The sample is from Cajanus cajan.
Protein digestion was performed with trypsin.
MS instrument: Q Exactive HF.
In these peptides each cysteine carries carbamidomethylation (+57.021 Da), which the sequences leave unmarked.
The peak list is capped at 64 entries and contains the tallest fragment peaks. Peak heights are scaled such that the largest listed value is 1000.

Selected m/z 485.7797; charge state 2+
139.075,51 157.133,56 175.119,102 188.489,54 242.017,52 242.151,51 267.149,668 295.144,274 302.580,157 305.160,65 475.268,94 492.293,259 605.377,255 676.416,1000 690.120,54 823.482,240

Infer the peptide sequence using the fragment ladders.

The 2+ precursor at m/z 485.7797 corresponds to a neutral mass of 969.545 Da.

With water plus a proton (19.018) as the starting point, the y ladder from the C-terminus reads:
y1 175.119: +156.101 = R
y 492.293: +317.174 = an unread stretch
y 605.377: +113.084 = L/I
y 676.416: +71.039 = A
y 823.482: +147.066 = F
From: last y ion; to: whole peptide (MH+); difference: 147.07 = F

Together the steps give FFAL<gap 317.174>R, with each open stretch written as its mass. Any L could be I.

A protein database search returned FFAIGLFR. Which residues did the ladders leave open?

The gap of 317.174 is GLF, calculated 317.174.
Whole peptide: calculated 969.544 Da, measured 969.545.

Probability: 0.99
Peak assignments:
* 175.119 = y1
* 492.293 = y4
* 605.377 = y5
* 676.416 = y6
* 823.482 = y7
* 295.144 = b2
* 305.160 = y2-NH3
* 475.268 = y4-NH3
* 267.149 = a2
* 242.151 = int(AIG)